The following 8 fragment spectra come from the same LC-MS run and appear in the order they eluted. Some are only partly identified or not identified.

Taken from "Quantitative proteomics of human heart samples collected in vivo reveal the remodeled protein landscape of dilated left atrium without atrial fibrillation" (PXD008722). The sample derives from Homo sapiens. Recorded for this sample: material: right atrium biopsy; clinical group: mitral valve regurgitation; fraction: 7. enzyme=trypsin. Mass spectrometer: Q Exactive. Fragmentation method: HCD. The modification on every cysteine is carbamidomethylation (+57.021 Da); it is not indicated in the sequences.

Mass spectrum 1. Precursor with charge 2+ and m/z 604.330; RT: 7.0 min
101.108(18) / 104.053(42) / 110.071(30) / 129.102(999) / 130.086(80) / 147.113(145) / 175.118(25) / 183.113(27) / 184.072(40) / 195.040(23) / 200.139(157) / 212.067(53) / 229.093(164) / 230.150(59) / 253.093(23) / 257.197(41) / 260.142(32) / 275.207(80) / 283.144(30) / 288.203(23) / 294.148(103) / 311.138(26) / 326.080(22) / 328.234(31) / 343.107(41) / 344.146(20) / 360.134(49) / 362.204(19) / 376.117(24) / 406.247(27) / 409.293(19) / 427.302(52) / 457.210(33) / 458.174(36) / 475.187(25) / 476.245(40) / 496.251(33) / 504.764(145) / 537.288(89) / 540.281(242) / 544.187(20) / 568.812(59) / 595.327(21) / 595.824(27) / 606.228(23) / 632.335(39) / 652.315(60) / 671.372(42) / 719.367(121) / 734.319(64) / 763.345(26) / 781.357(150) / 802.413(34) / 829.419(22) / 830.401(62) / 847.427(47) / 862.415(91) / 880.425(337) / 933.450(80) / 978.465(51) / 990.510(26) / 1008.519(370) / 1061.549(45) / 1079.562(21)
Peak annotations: -
Possible sequences: none found

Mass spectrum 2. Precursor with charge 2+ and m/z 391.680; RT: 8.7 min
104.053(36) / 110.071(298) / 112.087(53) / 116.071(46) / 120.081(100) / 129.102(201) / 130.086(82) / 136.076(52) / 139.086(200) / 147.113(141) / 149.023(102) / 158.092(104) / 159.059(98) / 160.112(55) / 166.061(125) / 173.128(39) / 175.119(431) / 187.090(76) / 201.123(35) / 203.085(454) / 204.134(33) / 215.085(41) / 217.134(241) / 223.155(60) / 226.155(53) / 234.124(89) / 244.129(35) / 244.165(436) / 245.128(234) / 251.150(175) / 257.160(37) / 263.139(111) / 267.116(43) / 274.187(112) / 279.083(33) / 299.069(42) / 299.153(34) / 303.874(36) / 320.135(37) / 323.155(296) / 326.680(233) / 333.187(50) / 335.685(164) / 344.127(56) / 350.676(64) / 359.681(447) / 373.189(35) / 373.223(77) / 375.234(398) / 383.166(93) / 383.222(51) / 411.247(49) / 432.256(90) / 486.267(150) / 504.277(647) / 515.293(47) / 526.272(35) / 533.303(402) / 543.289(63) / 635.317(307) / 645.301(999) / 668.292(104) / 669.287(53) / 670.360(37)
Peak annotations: y5 at 504.28, prec-CH4SO²⁺ at 359.68, y6 at 635.32, y1-H2O at 129.10, y5-H2O at 486.27, y1 at 147.11, prec-NH3²⁺ at 383.17, y1-NH3 at 130.09, b2-CH4SO at 215.09, Imm-M at 104.05, y5-NH3²⁺ at 244.13, y2 at 204.13, b2 at 279.08
Possible sequences:
#1 M[Oxidation]MQATGK [50%]
#2 something else [50%]
Probably co-isolated: IHTGLSR (2+), giving y1 at 175.12, b2 at 251.15, y3 at 375.23, y4 at 432.26, y5 at 533.30, y6 at 670.36

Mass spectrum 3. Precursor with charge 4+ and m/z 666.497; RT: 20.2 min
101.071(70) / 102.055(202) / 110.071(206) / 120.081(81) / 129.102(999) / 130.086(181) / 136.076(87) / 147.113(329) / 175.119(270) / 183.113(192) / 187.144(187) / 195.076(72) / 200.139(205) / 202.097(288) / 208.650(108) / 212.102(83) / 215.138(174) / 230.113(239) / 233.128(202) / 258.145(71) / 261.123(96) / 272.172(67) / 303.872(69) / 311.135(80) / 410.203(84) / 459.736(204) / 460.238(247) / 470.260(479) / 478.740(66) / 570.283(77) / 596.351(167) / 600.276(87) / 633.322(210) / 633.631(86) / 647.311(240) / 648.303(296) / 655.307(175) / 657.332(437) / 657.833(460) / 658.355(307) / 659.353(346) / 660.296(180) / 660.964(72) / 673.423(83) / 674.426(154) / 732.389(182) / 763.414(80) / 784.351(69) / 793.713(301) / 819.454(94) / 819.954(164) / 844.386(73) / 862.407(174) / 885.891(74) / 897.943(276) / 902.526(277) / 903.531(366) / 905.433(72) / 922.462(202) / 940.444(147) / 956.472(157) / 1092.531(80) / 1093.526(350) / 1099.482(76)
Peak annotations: -
Possible sequences: unassigned

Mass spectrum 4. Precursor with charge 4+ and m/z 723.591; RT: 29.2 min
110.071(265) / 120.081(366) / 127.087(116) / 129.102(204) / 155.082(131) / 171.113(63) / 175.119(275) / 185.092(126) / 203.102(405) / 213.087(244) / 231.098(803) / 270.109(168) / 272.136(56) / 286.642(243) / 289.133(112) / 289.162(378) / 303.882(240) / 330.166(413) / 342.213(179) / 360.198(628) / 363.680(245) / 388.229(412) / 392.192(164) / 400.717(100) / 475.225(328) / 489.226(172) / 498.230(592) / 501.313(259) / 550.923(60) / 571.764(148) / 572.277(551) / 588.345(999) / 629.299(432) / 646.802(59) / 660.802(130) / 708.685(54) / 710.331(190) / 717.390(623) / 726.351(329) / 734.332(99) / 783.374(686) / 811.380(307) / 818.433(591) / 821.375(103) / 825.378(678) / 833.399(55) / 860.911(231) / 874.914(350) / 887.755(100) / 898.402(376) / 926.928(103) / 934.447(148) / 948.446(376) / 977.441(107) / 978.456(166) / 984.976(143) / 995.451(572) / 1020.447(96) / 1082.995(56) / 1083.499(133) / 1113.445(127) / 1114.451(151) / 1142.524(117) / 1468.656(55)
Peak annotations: -
Possible sequences: no confident match

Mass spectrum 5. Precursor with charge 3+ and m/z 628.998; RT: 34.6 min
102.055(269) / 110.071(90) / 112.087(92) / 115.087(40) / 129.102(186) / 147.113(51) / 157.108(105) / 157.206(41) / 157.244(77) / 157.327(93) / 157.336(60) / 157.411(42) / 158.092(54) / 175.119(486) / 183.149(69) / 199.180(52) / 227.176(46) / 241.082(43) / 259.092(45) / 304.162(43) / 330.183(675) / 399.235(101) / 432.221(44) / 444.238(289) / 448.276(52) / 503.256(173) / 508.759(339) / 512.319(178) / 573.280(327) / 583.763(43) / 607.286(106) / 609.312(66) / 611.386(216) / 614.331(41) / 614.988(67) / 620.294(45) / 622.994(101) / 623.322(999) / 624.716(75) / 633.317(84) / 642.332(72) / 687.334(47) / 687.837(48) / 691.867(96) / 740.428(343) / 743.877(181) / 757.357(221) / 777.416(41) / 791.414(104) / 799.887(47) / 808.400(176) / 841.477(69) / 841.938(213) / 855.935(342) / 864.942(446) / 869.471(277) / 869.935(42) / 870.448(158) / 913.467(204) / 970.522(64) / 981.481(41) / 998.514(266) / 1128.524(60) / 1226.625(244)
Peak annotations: -
Possible sequences: no confident match

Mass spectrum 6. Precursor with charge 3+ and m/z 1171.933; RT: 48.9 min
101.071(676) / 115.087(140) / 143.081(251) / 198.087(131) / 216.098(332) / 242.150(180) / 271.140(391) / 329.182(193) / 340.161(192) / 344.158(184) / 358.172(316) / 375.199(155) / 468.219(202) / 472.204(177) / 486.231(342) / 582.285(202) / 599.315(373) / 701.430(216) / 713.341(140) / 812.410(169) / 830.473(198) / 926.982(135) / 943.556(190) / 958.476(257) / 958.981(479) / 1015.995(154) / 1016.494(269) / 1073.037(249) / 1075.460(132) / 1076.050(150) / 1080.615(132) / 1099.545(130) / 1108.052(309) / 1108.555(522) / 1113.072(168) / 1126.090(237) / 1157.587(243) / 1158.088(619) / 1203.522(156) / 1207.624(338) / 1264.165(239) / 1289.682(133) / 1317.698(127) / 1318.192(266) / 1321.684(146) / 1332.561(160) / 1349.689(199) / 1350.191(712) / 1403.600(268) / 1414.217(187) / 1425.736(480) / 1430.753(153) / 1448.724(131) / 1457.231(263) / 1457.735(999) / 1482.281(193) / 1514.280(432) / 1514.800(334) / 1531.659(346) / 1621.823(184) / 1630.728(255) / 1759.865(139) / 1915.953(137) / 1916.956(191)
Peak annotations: -
Possible sequences: unknown

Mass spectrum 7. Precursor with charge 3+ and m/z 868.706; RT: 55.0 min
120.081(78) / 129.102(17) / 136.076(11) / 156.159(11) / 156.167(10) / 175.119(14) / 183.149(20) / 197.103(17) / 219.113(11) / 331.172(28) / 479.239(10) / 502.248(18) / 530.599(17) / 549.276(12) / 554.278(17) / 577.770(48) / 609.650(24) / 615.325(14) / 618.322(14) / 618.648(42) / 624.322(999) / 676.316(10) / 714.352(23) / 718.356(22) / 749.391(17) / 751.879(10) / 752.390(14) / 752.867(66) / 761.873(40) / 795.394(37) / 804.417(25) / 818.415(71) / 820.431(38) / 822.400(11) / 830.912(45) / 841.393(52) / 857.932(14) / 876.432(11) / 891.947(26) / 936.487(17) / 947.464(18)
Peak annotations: -
Possible sequences: no confident match

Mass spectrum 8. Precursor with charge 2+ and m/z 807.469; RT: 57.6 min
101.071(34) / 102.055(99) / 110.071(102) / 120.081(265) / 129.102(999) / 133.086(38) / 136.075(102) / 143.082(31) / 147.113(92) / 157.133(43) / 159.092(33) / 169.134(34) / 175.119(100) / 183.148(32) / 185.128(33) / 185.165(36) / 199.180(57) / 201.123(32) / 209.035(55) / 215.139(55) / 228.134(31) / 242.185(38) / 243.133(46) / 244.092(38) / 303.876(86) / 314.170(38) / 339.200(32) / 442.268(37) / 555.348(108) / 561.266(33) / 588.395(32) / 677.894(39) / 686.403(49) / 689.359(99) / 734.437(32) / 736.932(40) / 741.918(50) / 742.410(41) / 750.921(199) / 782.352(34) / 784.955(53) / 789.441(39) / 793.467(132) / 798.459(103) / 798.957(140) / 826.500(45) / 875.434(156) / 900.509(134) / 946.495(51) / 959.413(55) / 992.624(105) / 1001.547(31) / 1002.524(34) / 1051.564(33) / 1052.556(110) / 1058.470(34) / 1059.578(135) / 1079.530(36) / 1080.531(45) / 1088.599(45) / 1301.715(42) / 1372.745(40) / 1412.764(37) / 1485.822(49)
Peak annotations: -
Possible sequences: unknown